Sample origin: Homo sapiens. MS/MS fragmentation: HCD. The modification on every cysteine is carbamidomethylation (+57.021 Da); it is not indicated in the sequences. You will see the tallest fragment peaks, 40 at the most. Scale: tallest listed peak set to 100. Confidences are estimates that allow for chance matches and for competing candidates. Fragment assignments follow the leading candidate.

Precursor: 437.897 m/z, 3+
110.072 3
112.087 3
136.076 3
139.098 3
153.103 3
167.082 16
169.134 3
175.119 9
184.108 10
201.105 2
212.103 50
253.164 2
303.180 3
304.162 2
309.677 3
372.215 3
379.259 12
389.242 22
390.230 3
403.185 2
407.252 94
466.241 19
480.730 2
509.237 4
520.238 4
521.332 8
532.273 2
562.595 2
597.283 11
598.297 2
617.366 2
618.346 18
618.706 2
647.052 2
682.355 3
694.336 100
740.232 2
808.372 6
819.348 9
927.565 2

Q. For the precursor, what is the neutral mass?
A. Result 1310.669 Da; calc: (m/z − 1.00728) × 3.

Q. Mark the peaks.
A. {"175.119": "y1", "303.180": "y2", "466.241": "y3", "597.283": "y4", "694.336": "y5", "808.372": "y6", "407.252": "b3", "618.346": "b5", "309.677": "b5(2+)", "253.164": "b2-17", "389.242": "b3-18", "390.230": "b3-17", "379.259": "a3", "184.108": "PN-28 internal", "212.103": "PN internal", "110.072": "immonium H", "112.087": "immonium R-17", "136.076": "immonium Y"}

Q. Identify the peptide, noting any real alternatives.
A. RLHPNPMYQR
Assignment confidence: 99%

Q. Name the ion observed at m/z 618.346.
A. m/z 618.346 corresponds to b5, i.e. the first 5 residues (RLHPN), charge 1+.

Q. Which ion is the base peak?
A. m/z 694.336 corresponds to y5, i.e. the last 5 residues (PMYQR), charge 1+.

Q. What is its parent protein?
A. Muscle, skeletal receptor tyrosine-protein kinase (MUSK, O15146), residues 547 to 556.

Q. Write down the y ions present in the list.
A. y1, y2, y3, y4, y5 and y6.